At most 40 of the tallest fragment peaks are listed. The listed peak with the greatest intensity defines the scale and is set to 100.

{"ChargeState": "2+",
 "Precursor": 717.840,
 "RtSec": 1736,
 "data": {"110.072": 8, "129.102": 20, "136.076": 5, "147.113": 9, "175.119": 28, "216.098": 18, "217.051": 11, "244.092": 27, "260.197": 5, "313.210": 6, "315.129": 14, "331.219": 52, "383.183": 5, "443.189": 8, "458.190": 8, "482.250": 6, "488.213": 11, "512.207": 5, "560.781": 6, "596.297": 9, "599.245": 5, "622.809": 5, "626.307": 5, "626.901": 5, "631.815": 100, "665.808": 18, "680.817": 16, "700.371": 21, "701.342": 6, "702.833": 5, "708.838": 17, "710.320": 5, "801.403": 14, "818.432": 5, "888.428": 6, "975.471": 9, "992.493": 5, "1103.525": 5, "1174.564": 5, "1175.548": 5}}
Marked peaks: 631.82 -> y(12)++ | 331.22 -> y(2) | 175.12 -> y(1) | 244.09 -> b(2) | 216.10 -> a(2) | 708.84 -> prec-H2O++ | 315.13 -> b(3) | 801.40 -> y(7)-NH3 | 488.21 -> int(PAFGD) | 975.47 -> y(9)-NH3 | 596.30 -> y(11)++ | 443.19 -> b(4) | 313.21 -> y(2)-H2O | 888.43 -> y(8)-NH3 | 560.78 -> y(10)++ | 992.49 -> y(9) | 599.25 -> b(6)-H2O | 622.81 -> y(12)-H2O++ | 1103.53 -> y(10)-NH3 | 818.43 -> y(7) | 512.21 -> b(5)-H2O | 1174.56 -> y(11)-NH3
First choice: [Carbamidomethyl]-DAAQSSPAFGDRR
Assignment confidence: favoured
Alternatives: D[Carbamidomethyl]AAQSSPAFGDRR, outside chance
The site of the modification is ambiguous.
Source protein: Delta-aminolevulinic acid dehydratase (Alad, P10518)
Taxon: Mus musculus
Measured neutral mass: 1433.665 Da

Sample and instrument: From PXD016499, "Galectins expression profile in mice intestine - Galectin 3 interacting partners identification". Sample organism: Mus musculus. The sample: strain: C57BL/6; material: jejunum enterocytes. The digesting enzyme was trypsin. The technique used to fragment the peptides was HCD.